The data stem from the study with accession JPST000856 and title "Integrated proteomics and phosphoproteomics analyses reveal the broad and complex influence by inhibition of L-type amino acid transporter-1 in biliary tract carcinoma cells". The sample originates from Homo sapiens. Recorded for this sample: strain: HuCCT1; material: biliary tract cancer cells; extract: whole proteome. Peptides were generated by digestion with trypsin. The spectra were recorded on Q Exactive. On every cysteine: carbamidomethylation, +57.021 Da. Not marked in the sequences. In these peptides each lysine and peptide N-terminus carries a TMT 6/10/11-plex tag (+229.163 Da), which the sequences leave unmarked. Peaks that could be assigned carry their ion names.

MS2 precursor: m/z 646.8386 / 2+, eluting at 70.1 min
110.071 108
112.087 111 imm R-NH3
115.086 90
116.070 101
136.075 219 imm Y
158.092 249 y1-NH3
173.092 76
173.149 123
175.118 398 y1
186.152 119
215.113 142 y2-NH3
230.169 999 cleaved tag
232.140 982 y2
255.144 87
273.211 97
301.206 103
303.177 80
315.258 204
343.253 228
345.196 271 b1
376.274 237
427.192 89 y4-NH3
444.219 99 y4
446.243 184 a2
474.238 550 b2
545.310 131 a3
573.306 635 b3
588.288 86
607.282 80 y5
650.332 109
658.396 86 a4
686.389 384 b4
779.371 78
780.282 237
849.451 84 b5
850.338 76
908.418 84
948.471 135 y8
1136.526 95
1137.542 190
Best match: DQ[+0.9840]VIYPDGR (0.99)
Modified residues: deamidation on Q2 | Calculated monoisotopic mass: 1291.6611 Da | Mass error: +1.2 ppm | Intensity explained: 69% | Cleavages seen: 7 of 8 | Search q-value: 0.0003 | Neutral mass: 1291.663 Da